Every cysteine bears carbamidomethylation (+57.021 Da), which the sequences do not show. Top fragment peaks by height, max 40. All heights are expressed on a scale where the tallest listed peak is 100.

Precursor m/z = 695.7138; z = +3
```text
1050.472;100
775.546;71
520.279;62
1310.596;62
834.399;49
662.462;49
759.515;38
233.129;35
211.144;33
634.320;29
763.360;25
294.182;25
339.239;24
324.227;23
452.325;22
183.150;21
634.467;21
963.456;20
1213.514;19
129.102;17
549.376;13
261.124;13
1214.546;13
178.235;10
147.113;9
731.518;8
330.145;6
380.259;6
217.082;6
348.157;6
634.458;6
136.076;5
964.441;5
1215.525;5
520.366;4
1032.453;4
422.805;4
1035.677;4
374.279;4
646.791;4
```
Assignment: LPLKPIIPYSEAENPEFK
Assignment confidence: almost certain, 99%
Lower-ranked matches: none in contention
Mass error: +0.1 ppm | Explained intensity: 83% | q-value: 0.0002 | Species: Trichoplusia ni | Measured neutral mass: 2084.120 Da
Ion assignments: 129.10 -> y1-H2O, 136.08 -> immonium Y, 147.11 -> y1, 183.15 -> a2, 211.14 -> b2, 217.08 -> SE internal, 233.13 -> PY-CO internal, 261.12 -> PY internal, 294.18 -> y2, 324.23 -> b3, 330.15 -> PYS-H2O internal, 339.24 -> PLK internal, 348.16 -> PYS internal, 452.33 -> b4, 520.28 -> y4, 549.38 -> b5, 634.32 -> y5, 634.47 -> a6, 646.79 -> y11-H2O^2, 662.46 -> b6, 763.36 -> y6, 775.55 -> b7, 834.40 -> y7, 1032.45 -> y9-H2O, 1050.47 -> y9, 1310.60 -> y11

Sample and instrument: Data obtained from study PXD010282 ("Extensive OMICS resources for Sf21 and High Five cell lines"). Species listed for the study: Spodoptera frugiperda and Trichoplusia ni. Experimental condition: strain: High Five; material: cells; extract: tryptic peptides, high pH reversed-phase prefractionated; method: MaxQuant Andromeda peak list, HCD FTMS. For digestion, trypsin was used. These are deconvoluted peaks, so an ion of higher charge, the precursor included, can appear at its 1+ m/z.